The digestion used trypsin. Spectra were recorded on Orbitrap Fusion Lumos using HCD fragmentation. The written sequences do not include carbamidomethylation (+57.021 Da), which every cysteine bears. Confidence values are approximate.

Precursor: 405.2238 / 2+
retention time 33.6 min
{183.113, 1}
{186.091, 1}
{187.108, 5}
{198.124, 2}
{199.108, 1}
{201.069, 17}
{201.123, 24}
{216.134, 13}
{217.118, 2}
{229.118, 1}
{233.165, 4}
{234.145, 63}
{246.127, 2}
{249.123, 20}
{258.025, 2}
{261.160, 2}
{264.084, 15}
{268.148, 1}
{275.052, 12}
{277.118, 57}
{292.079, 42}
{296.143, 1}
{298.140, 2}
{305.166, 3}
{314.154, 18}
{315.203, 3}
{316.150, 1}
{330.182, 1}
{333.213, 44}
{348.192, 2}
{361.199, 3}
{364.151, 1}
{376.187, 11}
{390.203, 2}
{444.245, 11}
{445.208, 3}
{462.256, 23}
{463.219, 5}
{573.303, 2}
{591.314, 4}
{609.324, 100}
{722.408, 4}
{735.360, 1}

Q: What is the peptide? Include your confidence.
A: SLFEVSK
Confidence: 0.99

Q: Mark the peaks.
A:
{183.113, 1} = b2-H2O
{186.091, 1} = ?
{187.108, 5} = VS internal
{198.124, 2} = ?
{199.108, 1} = ?
{201.069, 17} = ?
{201.123, 24} = b2
{216.134, 13} = y2-H2O
{217.118, 2} = y2-NH3
{229.118, 1} = EV internal
{233.165, 4} = LF-CO internal
{234.145, 63} = y2
{246.127, 2} = ?
{249.123, 20} = FE-CO internal
{258.025, 2} = ?
{261.160, 2} = LF internal
{264.084, 15} = ?
{268.148, 1} = ?
{275.052, 12} = ?
{277.118, 57} = FE internal
{292.079, 42} = ?
{296.143, 1} = ?
{298.140, 2} = EVS-H2O internal
{305.166, 3} = y5^2+
{314.154, 18} = ?
{315.203, 3} = y3-H2O
{316.150, 1} = EVS internal
{330.182, 1} = b3-H2O
{333.213, 44} = y3
{348.192, 2} = b3
{361.199, 3} = ?
{364.151, 1} = ?
{376.187, 11} = FEV internal
{390.203, 2} = LFE internal
{444.245, 11} = y4-H2O
{445.208, 3} = ?
{462.256, 23} = y4
{463.219, 5} = FEVS internal
{573.303, 2} = ?
{591.314, 4} = y5-H2O
{609.324, 100} = y5
{722.408, 4} = y6
{735.360, 1} = ?